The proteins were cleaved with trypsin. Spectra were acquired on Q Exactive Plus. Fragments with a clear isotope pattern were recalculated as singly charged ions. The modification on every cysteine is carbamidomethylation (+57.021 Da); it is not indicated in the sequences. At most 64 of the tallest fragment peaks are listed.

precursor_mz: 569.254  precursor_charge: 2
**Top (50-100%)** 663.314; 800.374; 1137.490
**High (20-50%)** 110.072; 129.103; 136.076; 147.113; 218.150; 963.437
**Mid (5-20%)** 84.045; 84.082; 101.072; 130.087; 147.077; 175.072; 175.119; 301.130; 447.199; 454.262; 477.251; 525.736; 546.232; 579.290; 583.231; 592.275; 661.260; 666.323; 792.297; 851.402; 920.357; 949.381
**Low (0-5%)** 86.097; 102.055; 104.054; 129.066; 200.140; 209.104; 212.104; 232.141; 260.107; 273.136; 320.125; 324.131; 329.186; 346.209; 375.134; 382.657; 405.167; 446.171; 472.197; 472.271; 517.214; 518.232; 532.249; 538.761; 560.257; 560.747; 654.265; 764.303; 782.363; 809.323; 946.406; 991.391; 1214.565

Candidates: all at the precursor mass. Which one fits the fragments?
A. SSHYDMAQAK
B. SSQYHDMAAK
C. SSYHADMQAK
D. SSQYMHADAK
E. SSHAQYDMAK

Answer: C
The counts of b and y ions that match are 10 for A, 7 for B, 15 for C, 7 for D and 7 for E.

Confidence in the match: 0.99
Matched peaks: 147.113 -> y1, 218.150 -> y2, 346.209 -> y3, 477.251 -> y4, 592.275 -> y5, 663.314 -> y6, 800.374 -> y7, 963.437 -> y8, 525.736 -> y9++, 175.072 -> b2, 546.232 -> b5, 661.260 -> b6, 792.297 -> b7, 920.357 -> b8, 991.391 -> b9, 129.103 -> y1-H2O, 130.087 -> y1-NH3, 200.140 -> y2-H2O, 329.186 -> y3-NH3, 782.363 -> y7-H2O, 946.406 -> y8-NH3, 320.125 -> b3-H2O, 147.077 -> a2, 764.303 -> a7, 560.747 -> precursor-NH3++, 209.104 -> internal HA, 260.107 -> internal MQ, 273.136 -> internal YH-CO, 301.130 -> internal YH, 324.131 -> internal HAD, 375.134 -> internal DMQ, 446.171 -> internal ADMQ, 84.045 -> imm(Q-NH3), 84.082 -> imm(K-NH3), 101.072 -> imm(Q), 104.054 -> imm(M), 110.072 -> imm(H), 136.076 -> imm(Y)